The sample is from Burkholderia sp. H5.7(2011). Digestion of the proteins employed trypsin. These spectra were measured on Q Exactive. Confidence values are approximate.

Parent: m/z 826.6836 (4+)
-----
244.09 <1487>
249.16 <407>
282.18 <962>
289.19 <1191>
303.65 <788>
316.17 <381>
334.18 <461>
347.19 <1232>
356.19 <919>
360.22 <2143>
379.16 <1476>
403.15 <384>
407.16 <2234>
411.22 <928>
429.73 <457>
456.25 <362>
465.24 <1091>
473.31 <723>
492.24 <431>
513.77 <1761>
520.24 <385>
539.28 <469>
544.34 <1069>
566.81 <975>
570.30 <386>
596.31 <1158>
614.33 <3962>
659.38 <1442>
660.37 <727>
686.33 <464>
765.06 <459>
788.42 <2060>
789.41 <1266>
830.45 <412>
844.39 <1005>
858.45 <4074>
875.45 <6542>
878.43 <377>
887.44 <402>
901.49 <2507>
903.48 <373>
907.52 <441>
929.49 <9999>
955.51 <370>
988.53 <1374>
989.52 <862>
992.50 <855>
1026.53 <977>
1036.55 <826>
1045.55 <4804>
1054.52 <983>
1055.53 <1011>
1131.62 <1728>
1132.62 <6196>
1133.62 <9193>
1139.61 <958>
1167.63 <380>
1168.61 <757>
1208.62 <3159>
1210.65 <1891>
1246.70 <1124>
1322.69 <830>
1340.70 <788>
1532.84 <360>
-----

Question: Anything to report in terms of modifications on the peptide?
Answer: Yes. Present: oxidation on M15.

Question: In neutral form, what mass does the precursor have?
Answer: The value is 3302.705 Da, the product of (m/z − 1.00728) and 4.

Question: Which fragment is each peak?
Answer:
282.18 → int(APL)
289.19 → y3
316.17 → int(PFA)
334.18 → int(IYG)
347.19 → b7-H2O++
356.19 → b7++
360.22 → y4
403.15 → int(SEDA)
411.22 → int(PLAE)
429.73 → b8++
456.25 → b9-H2O++
465.24 → b9++
473.31 → y5
513.77 → b10++
539.28 → int(PLAEQ)
544.34 → y6
570.30 → b11++
596.31 → b6-H2O
614.33 → b6
659.38 → y7
788.42 → y8
858.45 → b8
875.45 → y9
878.43 → b17-NH3++
901.49 → a9
929.49 → b9
988.53 → y10
1026.53 → b10
1045.55 → y11
1139.61 → b11
1208.62 → y12
1210.65 → b12
1322.69 → b13-NH3

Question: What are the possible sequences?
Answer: RAVEGTPFAPLAEQM[Oxidation]TGPLIYGISEDAIAAAK
Reliability: 99%
Probable second peptide in the scan: DAGYLPEAVVNYLAR (2+, m/z 825.93): b3 244.09, b4 407.16, b5 520.24, y10 1131.62